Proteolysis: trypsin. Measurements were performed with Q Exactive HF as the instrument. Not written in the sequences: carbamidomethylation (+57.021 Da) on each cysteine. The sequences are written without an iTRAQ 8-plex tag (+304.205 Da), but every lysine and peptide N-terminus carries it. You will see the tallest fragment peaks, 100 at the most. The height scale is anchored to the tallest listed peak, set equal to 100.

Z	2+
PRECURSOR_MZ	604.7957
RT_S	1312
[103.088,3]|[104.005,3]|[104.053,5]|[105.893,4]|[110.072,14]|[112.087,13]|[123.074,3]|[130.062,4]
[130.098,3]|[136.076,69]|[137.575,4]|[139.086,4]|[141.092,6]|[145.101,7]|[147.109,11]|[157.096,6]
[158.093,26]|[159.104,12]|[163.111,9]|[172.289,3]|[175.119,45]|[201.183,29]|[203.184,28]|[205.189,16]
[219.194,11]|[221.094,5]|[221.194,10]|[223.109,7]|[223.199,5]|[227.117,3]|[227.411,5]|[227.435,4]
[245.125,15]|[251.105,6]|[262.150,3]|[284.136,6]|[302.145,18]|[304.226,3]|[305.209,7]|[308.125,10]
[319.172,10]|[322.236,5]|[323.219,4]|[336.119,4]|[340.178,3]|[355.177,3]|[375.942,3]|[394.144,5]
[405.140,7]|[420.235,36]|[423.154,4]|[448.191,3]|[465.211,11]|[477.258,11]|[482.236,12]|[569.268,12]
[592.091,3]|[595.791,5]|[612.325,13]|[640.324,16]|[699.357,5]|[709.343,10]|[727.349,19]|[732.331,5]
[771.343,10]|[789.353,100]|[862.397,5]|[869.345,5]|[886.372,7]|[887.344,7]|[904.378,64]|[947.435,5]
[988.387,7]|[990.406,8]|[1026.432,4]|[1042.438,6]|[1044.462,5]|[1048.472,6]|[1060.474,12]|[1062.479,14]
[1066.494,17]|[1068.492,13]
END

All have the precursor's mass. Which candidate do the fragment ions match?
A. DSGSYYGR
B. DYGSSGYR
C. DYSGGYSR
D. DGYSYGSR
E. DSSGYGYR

Option D. Totals of matched b and y ions: 3 for A, 7 for B, 7 for C, 12 for D and 3 for E.

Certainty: 99%
Ion assignments:
mz,ion
112.087,imm R-NH3
136.076,imm Y
158.093,y1-NH3+
175.119,y1+
221.094,internal GY
245.125,y2-NH3+
262.150,y2+
302.145,y3-NH3+
308.125,internal GYS
319.172,y3+
420.235,b1+
465.211,y4-NH3+
477.258,b2+
482.236,y4+
569.268,y5+
595.791,p-H2O++
612.325,a3+
640.324,b3+
699.357,a4+
709.343,b4-H2O+
727.349,b4+
732.331,y6+
771.343,y7-H2O+
789.353,y7+
947.435,b6+